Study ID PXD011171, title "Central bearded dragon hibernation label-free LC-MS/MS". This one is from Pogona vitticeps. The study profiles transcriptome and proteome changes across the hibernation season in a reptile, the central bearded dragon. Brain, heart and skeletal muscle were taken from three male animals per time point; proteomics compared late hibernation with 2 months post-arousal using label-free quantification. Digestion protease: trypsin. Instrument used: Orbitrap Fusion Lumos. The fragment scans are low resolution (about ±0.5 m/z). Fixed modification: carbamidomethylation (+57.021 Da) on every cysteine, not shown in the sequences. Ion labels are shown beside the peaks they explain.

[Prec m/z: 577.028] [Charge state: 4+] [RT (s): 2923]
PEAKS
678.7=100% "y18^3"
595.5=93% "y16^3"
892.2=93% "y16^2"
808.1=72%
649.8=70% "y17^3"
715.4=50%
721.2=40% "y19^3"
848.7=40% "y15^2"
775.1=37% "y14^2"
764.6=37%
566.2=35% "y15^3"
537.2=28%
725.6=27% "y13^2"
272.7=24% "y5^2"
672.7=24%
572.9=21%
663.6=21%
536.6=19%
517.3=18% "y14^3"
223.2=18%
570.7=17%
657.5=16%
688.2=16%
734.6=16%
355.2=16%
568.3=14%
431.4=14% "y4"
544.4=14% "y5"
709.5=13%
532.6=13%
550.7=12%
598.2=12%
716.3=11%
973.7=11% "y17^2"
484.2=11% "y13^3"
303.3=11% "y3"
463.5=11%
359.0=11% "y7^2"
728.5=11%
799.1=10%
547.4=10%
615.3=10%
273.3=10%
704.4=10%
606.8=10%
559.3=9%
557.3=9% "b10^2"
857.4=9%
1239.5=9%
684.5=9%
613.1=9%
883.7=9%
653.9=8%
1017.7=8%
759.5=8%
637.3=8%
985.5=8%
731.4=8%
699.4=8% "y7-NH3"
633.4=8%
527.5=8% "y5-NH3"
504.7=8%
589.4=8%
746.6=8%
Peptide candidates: {"SGQSYSFVTRSEMEGDIKAGR": "near certain"}
Modified residues: none
Calculated monoisotopic mass: 2304.0805 Da
Cleavages seen: 12 of 20
From protein: MAGUK p55 subfamily member 2 isoform X1 (MPP2, A0A6J0TRR8)
Measured neutral mass: 2304.083 Da
Stretches of unproven order: S1-G2, T9-R10, S11-E14, G15-D16, A19-R21